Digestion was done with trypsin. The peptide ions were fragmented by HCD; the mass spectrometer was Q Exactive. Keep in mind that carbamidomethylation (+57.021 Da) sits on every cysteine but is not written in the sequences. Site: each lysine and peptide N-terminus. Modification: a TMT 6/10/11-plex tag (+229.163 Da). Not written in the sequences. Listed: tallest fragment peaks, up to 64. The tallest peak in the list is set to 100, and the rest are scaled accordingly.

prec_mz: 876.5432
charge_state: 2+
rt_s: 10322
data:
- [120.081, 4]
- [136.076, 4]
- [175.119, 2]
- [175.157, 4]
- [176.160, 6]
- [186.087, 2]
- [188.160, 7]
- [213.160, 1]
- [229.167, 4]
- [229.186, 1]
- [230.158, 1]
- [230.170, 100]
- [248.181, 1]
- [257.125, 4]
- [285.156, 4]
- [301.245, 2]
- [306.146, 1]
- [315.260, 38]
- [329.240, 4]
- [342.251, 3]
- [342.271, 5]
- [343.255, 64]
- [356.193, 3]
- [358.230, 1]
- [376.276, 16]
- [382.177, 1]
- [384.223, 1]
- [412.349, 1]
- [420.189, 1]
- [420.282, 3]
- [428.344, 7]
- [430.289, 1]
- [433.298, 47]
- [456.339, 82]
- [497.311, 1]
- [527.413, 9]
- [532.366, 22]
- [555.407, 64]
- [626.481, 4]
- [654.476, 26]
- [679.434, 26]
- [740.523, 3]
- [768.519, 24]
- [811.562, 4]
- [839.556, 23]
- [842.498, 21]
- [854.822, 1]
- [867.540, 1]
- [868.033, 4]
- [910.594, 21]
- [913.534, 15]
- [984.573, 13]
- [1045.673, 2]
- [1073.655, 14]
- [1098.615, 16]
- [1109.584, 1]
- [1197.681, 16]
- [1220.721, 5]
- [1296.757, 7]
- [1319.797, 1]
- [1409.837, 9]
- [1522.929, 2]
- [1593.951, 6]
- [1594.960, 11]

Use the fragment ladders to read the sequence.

The precursor sits at m/z 876.5432 with charge 2+, so the neutral mass is 1751.072 Da.

Reading from the C-terminal end, the y series starts at water plus a proton (19.018):
y1 376.276: +357.258 = K(+229.16)
y2 433.298: +57.022 = G
y3 532.366: +99.068 = V
y4 679.434: +147.068 = F
y5 842.498: +163.064 = Y
y6 913.534: +71.036 = A
y7 984.573: +71.039 = A
y8 1098.615: +114.042 = N
y9 1197.681: +99.066 = V
y10 1296.757: +99.076 = V
y11 1409.837: +113.080 = L/I
The whole peptide (MH+) lies 342.24 above the last y ion, matching L/I with the terminal +229.16

b series, reading in from the N-terminus, initial value a proton (1.007):
b1 343.255: +342.248 = L/I with the terminal +229.16
b2 456.339: +113.084 = L/I
b3 555.407: +99.068 = V
b4 654.476: +99.069 = V
b5 768.519: +114.043 = N
b6 839.556: +71.037 = A
b7 910.594: +71.038 = A
b8 1073.655: +163.061 = Y
b9 1220.721: +147.066 = F
b10 1319.797: +99.076 = V
From the final b ion to the whole peptide (MH+ minus water): 414.27 = possibly G + K(+229.16) (order not shown)

ILVVNAAYFVGK, calculated mass 1751.075 Da, is the peptide that was matched. The masses do not tell L from I, so that choice is not read from the ladders.

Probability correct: 0.99
Peak identities: {"376.28": "y_1", "433.30": "y_2", "532.37": "y_3", "679.43": "y_4", "842.50": "y_5", "913.53": "y_6", "984.57": "y_7", "1098.62": "y_8", "1197.68": "y_9", "1296.76": "y_10", "1409.84": "y_11", "343.26": "b_1", "456.34": "b_2", "555.41": "b_3", "654.48": "b_4", "768.52": "b_5", "839.56": "b_6", "910.59": "b_7", "1073.66": "b_8", "1220.72": "b_9", "1319.80": "b_10", "315.26": "a_1", "428.34": "a_2", "527.41": "a_3", "626.48": "a_4", "740.52": "a_5", "811.56": "a_6", "867.54": "precursor-H2O++", "868.03": "precursor-NH3++", "186.09": "internal NA", "213.16": "internal LV", "257.13": "internal NAA", "285.16": "internal VNA", "306.15": "internal AAY", "356.19": "internal VNAA", "382.18": "internal AYF", "384.22": "internal VVNA", "420.19": "internal NAAY", "120.08": "imm(F)", "136.08": "imm(Y)", "230.17": "intact tag"}